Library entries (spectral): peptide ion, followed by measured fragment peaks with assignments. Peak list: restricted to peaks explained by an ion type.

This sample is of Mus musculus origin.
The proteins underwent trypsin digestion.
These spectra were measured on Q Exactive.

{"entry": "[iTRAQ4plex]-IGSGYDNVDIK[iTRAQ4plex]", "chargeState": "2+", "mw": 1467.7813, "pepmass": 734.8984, "msms": [[136.076,17,"Y immonium"],[145.108,63,"tag ion"],[230.198,12,"a1"],[258.192,15,"b1"],[291.214,100,"y1"],[374.251,6,"a3"],[384.236,8,"b3-H2O"],[402.246,9,"b3"],[404.299,100,"y2"],[441.259,11,"b4-H2O"],[459.268,19,"b4"],[519.326,18,"y3"],[594.336,13,"a5"],[622.332,12,"b5"],[732.439,15,"y5"],[737.359,24,"b6"],[851.399,19,"b7"],[1065.495,25,"b9"],[1211.604,12,"y10"]]}
Confidence: confident, 99%

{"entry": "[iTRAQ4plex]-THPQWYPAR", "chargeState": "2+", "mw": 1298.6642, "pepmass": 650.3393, "msms": [[110.071,17,"H immonium"],[136.076,5,"Y immonium"],[141.102,2,"internal PA-CO"],[145.108,14,"tag ion"],[158.092,5,"y1-NH3"],[159.092,2,"W immonium"],[169.097,4,"internal PA"],[175.119,26,"y1"],[198.124,2,"internal PQ-CO"],[218.161,12,"a1"],[226.119,21,"internal PQ"],[228.146,3,"y2-H2O"],[229.130,2,"y2-NH3"],[235.119,5,"internal HP"],[246.156,14,"b1"],[315.146,2,"internal QW"],[326.182,19,"y3-NH3"],[343.209,14,"y3"],[355.221,8,"a2"],[365.205,4,"b2-H2O"],[383.216,9,"b2"],[397.707,2,"b5 2+"],[412.198,18,"internal PQW"],[459.235,4,"y7 2+"],[478.208,2,"internal QWY"],[489.244,5,"y4-NH3"],[506.272,10,"y4"],[518.759,5,"b7-H2O 2+"],[527.764,2,"b7 2+"],[575.258,9,"internal PQWY"],[608.328,5,"b4"],[641.335,2,"precursor-H2O 2+"],[692.352,15,"y5"],[766.414,3,"a5"],[794.410,3,"b5"],[803.385,5,"y6-NH3"],[820.410,11,"y6"],[900.436,6,"y7-NH3"],[917.463,100,"y7"],[957.471,2,"b6"],[1054.523,13,"b7"]]}
Confidence: confident, 99%